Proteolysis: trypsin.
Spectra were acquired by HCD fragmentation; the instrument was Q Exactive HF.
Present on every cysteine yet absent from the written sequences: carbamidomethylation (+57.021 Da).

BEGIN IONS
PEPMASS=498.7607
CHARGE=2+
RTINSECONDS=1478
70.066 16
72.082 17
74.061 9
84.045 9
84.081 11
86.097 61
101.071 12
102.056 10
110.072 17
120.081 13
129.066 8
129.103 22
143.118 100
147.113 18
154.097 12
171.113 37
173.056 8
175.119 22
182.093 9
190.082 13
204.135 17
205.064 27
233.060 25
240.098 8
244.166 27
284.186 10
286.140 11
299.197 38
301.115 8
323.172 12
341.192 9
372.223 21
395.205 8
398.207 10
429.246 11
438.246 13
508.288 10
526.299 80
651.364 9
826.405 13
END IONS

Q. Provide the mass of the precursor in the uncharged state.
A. The expression (m/z − 1.00728) × 2 evaluates to 995.507 Da.

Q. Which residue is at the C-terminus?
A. K = lysine.

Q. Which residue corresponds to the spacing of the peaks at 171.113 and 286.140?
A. That is a gap of 115.027, so it matches aspartate (D) (residue mass 115.027).

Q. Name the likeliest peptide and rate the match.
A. GLDGQPGPAGK
Match confidence: 99%
Competing matches: n/a

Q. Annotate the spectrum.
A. 143.118 a2+; 526.299 y6+; 86.097 imm. L/I; 171.113 b2+; 129.103 y1-H2O+; 372.223 y4+; 147.113 y1+; 204.135 y2+; 70.066 imm. P; 826.405 y9+; 323.172 int. PGPA; 101.071 imm. Q; 84.081 imm. K-NH3; 286.140 b3+; 429.246 y5+; 84.045 imm. Q-NH3; 301.115 int. DGQ; 173.056 int. DG; 129.066 int. AG

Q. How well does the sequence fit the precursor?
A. By calculation the m/z is 498.7591, which means an error of +3.2 ppm.

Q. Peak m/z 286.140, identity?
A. The peak at m/z 286.140 is the ion b3+, which here means the first 3 residues (GLD), charge 1+.

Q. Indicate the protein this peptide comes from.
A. Putative cuticle collagen 80 (col-80, Q09456, Caenorhabditis elegans), residues 104 to 114.

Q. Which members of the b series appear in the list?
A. b2 and b3.